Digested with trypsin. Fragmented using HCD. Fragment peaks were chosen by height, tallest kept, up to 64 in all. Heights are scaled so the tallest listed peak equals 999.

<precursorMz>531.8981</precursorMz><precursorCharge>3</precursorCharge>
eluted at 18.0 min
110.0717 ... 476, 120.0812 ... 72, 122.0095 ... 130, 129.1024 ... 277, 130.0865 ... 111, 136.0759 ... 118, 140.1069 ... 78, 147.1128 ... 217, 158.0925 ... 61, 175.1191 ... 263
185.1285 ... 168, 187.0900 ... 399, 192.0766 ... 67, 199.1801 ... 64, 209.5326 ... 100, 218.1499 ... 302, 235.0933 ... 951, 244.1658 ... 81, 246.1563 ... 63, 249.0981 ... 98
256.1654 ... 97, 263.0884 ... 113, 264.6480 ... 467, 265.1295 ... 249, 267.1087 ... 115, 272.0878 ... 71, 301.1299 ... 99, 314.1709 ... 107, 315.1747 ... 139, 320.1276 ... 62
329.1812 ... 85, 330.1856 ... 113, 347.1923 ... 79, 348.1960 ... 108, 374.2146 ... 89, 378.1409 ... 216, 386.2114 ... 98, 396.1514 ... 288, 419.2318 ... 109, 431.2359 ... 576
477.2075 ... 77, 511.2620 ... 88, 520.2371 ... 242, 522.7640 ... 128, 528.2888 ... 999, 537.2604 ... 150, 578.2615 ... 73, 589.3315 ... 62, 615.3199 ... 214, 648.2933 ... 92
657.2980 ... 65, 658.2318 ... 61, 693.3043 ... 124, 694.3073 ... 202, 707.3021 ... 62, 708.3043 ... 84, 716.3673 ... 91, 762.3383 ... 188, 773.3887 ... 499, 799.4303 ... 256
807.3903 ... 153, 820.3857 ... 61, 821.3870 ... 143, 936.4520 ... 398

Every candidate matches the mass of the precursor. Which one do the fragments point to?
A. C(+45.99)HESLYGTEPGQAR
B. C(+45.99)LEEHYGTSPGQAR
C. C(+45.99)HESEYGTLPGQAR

B

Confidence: firm
Fragment annotation: 175.1191 -> y1 +R | 246.1563 -> y2 +A | 374.2146 -> y3 +Q | 431.2359 -> y4 +G | 528.2888 -> y5 +P | 264.6480 -> y5++ | 615.3199 -> y6 +S | 716.3673 -> y7 +T | 773.3887 -> y8 +G | 936.4520 -> y9 +Y | 537.2604 -> y10++ +H | 263.0884 -> b2 +C(+45.99)L | 658.2318 -> b5 +EEH | 158.0925 -> y1-NH3 | 511.2620 -> y5-NH3 | 657.2980 -> y12-H2O++ | 122.0095 -> a1 | 235.0933 -> a2 | 249.0981 -> internal-EH-H2O | 267.1087 -> internal-EH | 301.1299 -> internal-HY | 378.1409 -> internal-EEH-H2O | 396.1514 -> internal-EEH | 110.0717 -> imm(H) | 136.0759 -> imm(Y)